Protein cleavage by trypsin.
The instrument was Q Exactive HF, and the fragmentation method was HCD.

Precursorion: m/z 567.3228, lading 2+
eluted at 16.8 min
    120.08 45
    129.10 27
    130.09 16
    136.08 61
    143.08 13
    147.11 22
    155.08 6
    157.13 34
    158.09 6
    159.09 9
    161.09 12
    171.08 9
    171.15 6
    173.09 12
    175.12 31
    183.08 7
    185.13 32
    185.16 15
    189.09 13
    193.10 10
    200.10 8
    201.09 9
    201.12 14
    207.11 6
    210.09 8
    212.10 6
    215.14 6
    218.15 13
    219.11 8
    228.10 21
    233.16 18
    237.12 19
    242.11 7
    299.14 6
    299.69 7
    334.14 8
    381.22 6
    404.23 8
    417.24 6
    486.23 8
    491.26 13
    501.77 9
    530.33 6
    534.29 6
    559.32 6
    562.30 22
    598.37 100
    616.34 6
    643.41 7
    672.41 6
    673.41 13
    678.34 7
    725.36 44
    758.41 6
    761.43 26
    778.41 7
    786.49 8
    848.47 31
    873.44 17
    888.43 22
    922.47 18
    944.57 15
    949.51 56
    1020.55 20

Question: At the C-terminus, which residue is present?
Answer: Arginine (R).

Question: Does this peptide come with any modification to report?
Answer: No, none to report.

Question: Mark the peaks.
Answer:
* 175.12 = y1
* 598.37 = y5
* 299.69 = y5²⁺
* 761.43 = y6
* 381.22 = y6²⁺
* 848.47 = y7
* 949.51 = y8
* 1020.55 = y9
* 185.13 = b2
* 158.09 = y1-NH3
* 501.77 = y9-H2O²⁺
* 157.13 = a2
* 155.08 = AT-H2O internal
* 161.09 = TS-CO internal
* 171.08 = TS-H2O internal
* 173.09 = AT internal
* 189.09 = TS internal
* 212.10 = PN internal
* 136.08 = immonium Y

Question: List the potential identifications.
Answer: IATSYPNLVR [0.99]

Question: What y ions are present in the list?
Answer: y1, y5, y6, y7, y8 and y9.

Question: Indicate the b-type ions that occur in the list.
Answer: b2.